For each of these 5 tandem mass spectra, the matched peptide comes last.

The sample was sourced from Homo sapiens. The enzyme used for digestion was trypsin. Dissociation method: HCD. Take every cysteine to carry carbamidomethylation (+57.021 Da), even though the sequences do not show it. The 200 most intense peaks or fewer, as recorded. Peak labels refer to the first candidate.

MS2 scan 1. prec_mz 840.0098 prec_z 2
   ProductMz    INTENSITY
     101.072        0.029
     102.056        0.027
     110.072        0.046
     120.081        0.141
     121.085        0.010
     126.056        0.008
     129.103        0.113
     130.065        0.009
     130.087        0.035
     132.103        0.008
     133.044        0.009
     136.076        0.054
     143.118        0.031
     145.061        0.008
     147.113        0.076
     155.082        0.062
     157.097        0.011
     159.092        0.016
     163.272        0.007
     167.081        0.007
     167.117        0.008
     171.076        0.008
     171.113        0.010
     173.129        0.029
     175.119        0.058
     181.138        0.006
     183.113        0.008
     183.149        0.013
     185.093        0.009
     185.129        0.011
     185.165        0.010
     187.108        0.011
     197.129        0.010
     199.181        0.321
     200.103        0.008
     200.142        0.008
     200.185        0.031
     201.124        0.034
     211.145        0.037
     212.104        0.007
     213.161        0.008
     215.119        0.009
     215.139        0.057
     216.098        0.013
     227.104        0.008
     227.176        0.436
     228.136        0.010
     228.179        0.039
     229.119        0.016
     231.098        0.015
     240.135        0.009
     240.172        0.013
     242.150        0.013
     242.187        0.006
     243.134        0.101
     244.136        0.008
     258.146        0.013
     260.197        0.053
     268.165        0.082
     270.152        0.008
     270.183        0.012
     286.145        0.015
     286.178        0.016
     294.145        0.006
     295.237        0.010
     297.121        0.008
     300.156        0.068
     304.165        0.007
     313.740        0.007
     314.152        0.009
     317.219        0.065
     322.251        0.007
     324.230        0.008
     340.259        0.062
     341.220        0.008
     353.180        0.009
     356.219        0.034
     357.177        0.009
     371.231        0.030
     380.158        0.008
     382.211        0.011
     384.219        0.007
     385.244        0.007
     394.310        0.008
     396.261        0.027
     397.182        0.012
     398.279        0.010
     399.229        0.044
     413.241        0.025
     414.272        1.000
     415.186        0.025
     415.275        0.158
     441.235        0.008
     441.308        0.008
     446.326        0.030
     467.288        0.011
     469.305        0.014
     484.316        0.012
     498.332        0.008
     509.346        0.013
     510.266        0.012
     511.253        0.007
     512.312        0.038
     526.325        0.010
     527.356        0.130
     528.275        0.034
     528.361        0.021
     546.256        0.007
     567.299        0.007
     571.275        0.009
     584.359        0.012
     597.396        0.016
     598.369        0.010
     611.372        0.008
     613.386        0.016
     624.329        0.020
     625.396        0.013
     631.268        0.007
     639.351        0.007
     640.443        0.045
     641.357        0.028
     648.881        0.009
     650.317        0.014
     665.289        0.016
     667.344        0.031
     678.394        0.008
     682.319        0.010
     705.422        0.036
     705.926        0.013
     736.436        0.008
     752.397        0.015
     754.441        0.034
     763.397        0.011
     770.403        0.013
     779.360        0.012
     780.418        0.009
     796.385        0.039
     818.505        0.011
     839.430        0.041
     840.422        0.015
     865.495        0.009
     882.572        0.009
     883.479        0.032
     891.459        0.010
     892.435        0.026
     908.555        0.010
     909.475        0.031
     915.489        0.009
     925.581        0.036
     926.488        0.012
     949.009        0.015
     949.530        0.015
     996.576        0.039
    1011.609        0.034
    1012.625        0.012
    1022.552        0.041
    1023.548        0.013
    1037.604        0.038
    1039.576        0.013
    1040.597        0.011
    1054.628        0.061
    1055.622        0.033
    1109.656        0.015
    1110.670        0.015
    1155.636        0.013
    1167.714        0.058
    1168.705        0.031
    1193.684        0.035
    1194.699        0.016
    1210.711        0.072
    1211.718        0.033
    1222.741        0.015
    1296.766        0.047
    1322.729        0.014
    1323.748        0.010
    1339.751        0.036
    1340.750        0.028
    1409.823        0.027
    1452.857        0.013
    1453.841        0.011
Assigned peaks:
147.113: y1
260.197: y2
317.219: y3
414.272: y4
527.356: y5
640.443: y6
925.581: y8
1054.628: y9
1210.711: y11
1339.751: y12
1452.857: y13
227.176: b2
340.259: b3
469.305: b4
526.325: b5
625.396: b6
754.441: b7
1039.576: b9
129.103: y1-18
130.087: y1-17
242.187: y2-18
396.261: y4-18
908.555: y8-17
1037.604: y9-17
1193.684: y11-17
1322.729: y12-17
322.251: b3-18
736.436: b7-18
1022.552: b9-17
199.181: a2
441.308: a4
498.332: a5
597.396: a6
143.118: int GL-28
155.082: int PG
157.097: int GV
171.113: int GL
183.149: int IP-28
201.124: int VE-28
211.145: int IP
215.139: int LE-28
229.119: int VE
243.134: int LE
268.165: int IPG
300.156: int LEG
324.230: int LIP
356.219: int LLE
398.279: int K[+43.0058]LI
413.241: int LLEG
415.186: int EGVE
528.275: int ENK[+43.0058]L
102.056: E immonium
200.185: a2 isotope
228.179: b2 isotope
244.136: int LE isotope
415.275: y4 isotope
528.361: y5 isotope
1023.548: b9-17 isotope
1055.622: y9 isotope
1211.718: y11 isotope
1340.750: y12 isotope
Peptide matches:
* LLLEGVENK[+43.0058]LIPGLK | high
Mods: carbamylation on K9

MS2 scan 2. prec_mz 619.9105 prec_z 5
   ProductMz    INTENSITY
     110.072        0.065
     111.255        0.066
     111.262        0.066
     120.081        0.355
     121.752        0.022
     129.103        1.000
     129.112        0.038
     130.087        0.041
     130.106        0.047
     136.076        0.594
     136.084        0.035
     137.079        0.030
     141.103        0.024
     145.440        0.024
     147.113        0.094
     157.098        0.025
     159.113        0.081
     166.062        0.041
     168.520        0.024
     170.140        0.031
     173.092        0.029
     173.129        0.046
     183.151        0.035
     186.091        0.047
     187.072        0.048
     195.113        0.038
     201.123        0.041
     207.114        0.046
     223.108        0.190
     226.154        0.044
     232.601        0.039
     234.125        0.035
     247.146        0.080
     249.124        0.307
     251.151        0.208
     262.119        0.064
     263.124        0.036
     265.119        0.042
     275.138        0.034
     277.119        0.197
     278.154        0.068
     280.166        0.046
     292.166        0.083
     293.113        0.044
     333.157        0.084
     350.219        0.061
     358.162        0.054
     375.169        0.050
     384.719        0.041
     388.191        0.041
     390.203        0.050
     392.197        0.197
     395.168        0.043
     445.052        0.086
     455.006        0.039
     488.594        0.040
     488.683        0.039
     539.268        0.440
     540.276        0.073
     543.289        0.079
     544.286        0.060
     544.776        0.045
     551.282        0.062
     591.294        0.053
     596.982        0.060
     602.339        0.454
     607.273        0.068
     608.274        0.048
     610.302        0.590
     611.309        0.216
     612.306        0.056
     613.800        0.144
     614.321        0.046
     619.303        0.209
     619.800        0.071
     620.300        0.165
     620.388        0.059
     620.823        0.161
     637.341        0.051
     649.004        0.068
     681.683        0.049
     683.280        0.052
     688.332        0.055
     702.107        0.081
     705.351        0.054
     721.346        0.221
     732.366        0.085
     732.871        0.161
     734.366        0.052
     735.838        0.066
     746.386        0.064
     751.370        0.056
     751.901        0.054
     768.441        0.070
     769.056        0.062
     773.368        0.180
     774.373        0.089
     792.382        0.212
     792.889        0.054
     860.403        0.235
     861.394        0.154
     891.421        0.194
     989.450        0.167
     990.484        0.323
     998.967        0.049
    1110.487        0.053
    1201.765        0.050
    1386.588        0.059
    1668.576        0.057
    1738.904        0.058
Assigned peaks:
147.113: y1
278.154: y2
392.197: y3
539.268: y4
610.302: y5
773.368: y6
860.403: y7
989.450: y8
292.166: b2
607.273: b5
129.103: y1-18
130.087: y1-17
375.169: y3-17
275.138: b2-17
333.157: int AFN
120.081: F immonium
129.112: R immonium
136.076: Y immonium
130.106: y1-18 isotope
137.079: Y immonium isotope
540.276: y4 isotope
608.274: b5 isotope
611.309: y5 isotope
774.373: y6 isotope
Peptide matches:
* YKAEDEKQRDKVSSKNSLESYAFNMK | fairly high
Mods: none

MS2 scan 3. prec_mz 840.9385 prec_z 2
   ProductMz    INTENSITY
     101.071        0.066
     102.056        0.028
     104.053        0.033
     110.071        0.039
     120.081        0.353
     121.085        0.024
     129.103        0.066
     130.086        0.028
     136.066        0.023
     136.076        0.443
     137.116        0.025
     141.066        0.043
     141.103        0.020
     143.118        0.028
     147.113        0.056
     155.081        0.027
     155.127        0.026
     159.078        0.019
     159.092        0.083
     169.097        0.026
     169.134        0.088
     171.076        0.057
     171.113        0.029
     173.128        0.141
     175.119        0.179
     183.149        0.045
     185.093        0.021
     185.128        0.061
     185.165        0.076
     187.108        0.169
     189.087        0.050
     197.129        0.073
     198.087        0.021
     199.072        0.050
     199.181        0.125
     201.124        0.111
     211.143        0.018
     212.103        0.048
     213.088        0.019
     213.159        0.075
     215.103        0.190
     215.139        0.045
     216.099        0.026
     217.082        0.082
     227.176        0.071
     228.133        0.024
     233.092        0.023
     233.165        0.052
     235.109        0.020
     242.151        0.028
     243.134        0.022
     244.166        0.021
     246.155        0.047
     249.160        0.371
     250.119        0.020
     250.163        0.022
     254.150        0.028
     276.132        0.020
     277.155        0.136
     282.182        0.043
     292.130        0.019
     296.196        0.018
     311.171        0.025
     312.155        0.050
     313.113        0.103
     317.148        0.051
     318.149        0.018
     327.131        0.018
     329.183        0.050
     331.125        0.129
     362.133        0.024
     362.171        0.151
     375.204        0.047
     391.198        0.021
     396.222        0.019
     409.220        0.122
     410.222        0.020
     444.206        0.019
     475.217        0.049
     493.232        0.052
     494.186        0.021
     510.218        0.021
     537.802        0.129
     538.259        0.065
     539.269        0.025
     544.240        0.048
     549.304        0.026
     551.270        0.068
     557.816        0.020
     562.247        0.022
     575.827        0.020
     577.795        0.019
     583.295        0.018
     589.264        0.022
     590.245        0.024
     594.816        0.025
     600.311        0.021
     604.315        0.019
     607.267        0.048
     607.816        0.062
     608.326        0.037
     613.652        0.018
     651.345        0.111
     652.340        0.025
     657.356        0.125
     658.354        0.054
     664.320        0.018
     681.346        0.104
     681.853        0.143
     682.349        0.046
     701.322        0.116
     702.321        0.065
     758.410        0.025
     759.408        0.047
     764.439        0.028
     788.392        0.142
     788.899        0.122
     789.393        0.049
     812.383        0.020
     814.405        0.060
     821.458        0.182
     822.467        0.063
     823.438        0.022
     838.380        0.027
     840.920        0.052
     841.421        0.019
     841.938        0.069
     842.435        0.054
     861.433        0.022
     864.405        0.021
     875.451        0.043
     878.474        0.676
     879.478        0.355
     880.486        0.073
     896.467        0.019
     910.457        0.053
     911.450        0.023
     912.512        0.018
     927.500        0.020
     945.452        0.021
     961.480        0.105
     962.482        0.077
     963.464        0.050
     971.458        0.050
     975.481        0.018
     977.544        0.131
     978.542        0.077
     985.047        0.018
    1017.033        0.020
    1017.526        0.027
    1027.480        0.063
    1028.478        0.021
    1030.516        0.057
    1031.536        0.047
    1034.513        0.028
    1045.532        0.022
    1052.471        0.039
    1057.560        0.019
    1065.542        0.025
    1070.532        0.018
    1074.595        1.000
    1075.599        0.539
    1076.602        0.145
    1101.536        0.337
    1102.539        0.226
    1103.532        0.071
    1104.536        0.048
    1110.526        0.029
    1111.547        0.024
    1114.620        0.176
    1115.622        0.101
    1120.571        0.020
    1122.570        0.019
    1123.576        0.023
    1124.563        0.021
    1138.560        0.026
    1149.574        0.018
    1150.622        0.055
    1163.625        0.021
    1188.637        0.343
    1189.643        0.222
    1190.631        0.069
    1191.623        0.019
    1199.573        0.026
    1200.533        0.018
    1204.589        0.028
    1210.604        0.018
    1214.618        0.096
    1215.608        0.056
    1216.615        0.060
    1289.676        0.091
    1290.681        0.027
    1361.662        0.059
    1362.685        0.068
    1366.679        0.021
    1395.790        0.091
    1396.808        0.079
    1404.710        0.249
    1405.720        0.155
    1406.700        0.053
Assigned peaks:
175.119: y1
246.155: y2
409.220: y3
538.259: y4
651.345: y5
764.439: y6
821.458: y7
878.474: y8
977.544: y9
1074.595: y10
537.802: y10^2+
1188.637: y11
594.816: y11^2+
1289.676: y12
1404.710: y13
759.408: y14^2+
277.155: b2
493.232: b4
607.267: b5
1030.516: b10
1057.560: y10-17
475.217: b4-18
589.264: b5-18
590.245: b5-17
249.160: a2
143.118: int GL-28
169.134: int PV-28
171.113: int GL
189.087: int N[+0.9840]T-28
197.129: int PV
198.087: int TN-18
199.072: int N[+0.9840]T-18
199.181: int LL-28
212.103: int NP
215.139: int LE-28
216.099: int TN
217.082: int N[+0.9840]T
227.176: int LL
228.133: int GGL
235.109: int YA
243.134: int LE
254.150: int PVG
311.171: int NPV
313.113: int N[+0.9840]TN-18
331.125: int N[+0.9840]TN
444.206: int LN[+0.9840]TN
102.056: E immonium
136.076: Y immonium
250.163: a2 isotope
410.222: y3 isotope
822.467: y7 isotope
879.478: y8 isotope
880.486: y8 2nd isotope
978.542: y9 isotope
1075.599: y10 isotope
1076.602: y10 2nd isotope
1189.643: y11 isotope
1290.681: y12 isotope
1405.720: y13 isotope
Peptide matches:
* YLN[+0.9840]TNPVGGLLEYAR | high
Mods: deamidation on N3

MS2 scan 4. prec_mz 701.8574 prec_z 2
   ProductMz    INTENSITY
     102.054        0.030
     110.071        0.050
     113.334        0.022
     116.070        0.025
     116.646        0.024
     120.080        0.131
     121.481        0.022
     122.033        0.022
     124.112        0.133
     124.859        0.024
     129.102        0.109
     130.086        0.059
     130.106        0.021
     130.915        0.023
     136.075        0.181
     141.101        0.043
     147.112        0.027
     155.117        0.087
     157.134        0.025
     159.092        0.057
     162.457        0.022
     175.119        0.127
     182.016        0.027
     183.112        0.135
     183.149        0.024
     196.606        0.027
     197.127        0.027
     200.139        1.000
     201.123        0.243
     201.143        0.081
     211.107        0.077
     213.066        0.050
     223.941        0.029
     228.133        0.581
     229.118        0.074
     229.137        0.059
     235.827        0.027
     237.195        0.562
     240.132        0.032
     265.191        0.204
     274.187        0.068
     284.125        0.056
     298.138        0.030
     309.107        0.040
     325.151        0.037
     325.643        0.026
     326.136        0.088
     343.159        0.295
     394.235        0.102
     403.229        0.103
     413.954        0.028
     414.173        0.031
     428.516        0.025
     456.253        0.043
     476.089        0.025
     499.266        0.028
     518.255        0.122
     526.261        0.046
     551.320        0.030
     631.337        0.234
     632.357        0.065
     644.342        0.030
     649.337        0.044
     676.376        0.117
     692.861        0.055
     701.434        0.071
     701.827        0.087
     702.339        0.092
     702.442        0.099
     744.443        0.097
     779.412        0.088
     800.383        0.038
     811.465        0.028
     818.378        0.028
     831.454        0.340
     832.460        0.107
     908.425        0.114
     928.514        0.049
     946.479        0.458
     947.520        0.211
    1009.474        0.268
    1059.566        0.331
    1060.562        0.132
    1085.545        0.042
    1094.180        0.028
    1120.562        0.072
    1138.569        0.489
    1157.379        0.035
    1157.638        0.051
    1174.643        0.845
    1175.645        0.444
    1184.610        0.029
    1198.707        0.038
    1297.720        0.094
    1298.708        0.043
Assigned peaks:
175.119: y1
274.187: y2
403.229: y3
518.255: y4
631.337: y5
831.454: y7
946.479: y8
1059.566: y9
644.342: y11^2+
228.133: b2
343.159: b3
211.107: b2-17
325.151: b3-18
326.136: b3-17
200.139: a2
183.112: int SI-18
201.123: int SI
229.118: int LD
102.054: E immonium
201.143: a2 isotope
229.137: b2 isotope
832.460: y7 isotope
1060.562: y9 isotope
Peptide matches:
* NLDLDSIIDEVR with an M+1 precursor | fairly high
Mods: none

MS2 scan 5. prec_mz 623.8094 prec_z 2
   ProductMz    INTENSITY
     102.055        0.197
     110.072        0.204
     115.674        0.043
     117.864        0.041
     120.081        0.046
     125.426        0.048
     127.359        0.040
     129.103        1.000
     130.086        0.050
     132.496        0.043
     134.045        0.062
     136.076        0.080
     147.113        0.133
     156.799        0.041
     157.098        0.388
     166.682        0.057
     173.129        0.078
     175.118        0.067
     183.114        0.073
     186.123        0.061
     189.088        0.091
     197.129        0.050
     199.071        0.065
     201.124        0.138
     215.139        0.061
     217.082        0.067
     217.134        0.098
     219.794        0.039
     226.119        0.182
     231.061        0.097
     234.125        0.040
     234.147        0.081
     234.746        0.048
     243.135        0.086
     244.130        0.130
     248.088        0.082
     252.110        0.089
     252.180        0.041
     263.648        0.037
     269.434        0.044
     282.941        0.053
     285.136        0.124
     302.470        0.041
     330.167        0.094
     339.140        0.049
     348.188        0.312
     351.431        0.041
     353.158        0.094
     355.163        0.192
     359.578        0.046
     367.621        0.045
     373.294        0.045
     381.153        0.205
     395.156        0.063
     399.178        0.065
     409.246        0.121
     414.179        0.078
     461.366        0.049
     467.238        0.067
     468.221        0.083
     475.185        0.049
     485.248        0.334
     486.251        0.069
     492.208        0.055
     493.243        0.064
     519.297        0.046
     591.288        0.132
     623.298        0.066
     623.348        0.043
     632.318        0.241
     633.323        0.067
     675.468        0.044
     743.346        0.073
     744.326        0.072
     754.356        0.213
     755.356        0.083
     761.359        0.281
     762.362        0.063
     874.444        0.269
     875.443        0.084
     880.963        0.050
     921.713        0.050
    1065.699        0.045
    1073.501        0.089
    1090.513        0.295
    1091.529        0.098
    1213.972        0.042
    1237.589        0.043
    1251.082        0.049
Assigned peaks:
147.113: y1
234.147: y2
348.188: y3
485.248: y4
632.318: y5
761.359: y6
874.444: y7
1090.513: y9
157.098: b1
244.130: b2
130.086: y1-17
467.238: y4-18
468.221: y4-17
743.346: y6-18
744.326: y6-17
493.243: y8-18^2+
1073.501: y9-17
226.119: b2-18
355.163: b3-18
129.103: a1
189.088: int SE-28
199.071: int SE-18
215.139: int EL-28
217.082: int SE
243.135: int EL
252.110: int HN
285.136: int FH
330.167: int SEL
339.140: int HNS
399.178: int FHN
414.179: int EFH
102.055: E immonium
110.072: H immonium
120.081: F immonium
486.251: y4 isotope
633.323: y5 isotope
762.362: y6 isotope
875.443: y7 isotope
Peptide matches:
* [+43.0058]-LSELEFHNSK | high
Mods: carbamylation on the N-terminus